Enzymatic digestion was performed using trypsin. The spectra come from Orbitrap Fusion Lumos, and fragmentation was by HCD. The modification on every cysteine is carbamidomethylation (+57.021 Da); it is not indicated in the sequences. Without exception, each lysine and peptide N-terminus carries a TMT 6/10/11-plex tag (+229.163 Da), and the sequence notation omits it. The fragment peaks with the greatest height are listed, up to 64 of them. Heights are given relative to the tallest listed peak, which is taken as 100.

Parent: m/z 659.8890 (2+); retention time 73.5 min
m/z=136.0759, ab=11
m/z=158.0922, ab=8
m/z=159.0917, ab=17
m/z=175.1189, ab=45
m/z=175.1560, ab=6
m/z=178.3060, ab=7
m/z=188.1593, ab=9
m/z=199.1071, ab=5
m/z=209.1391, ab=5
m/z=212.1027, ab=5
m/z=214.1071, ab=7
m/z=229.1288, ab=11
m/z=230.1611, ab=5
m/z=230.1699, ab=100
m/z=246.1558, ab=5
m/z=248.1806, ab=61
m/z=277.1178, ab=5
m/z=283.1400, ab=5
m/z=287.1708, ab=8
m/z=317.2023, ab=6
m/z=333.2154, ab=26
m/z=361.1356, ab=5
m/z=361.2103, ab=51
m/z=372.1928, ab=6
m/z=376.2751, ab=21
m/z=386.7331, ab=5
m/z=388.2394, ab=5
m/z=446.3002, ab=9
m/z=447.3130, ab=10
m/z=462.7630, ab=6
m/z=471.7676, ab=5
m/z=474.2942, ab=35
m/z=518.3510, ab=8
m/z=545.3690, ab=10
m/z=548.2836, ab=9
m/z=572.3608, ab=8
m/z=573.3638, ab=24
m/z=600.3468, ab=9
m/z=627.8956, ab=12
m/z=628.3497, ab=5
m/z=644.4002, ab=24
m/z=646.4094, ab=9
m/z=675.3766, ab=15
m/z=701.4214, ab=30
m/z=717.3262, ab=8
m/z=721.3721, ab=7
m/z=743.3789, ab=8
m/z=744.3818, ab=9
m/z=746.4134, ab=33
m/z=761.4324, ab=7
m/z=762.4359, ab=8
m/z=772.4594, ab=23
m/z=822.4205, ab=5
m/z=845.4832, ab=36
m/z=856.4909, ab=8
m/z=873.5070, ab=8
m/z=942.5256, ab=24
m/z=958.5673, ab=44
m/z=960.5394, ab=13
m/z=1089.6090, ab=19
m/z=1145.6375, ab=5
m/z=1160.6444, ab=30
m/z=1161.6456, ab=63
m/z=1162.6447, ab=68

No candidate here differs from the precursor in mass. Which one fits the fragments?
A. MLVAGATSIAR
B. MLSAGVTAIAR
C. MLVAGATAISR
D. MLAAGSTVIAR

A

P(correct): 0.99
Peak assignments: y1-NH3 = 158.0922 | y1 = 175.1189 | y2-NH3 = 229.1288 | intact tag = 230.1699 | y2 = 246.1558 | a1 = 333.2154 | b1 = 361.2103 | a2 = 446.3002 | b2 = 474.2942 | a3 = 545.3690 | b3 = 573.3638 | y6-H2O = 600.3468 | b4 = 644.4002 | y7 = 675.3766 | b5 = 701.4214 | y8 = 746.4134 | b6 = 772.4594 | y9 = 845.4832 | b7 = 873.5070 | b8-H2O = 942.5256 | y10 = 958.5673 | b8 = 960.5394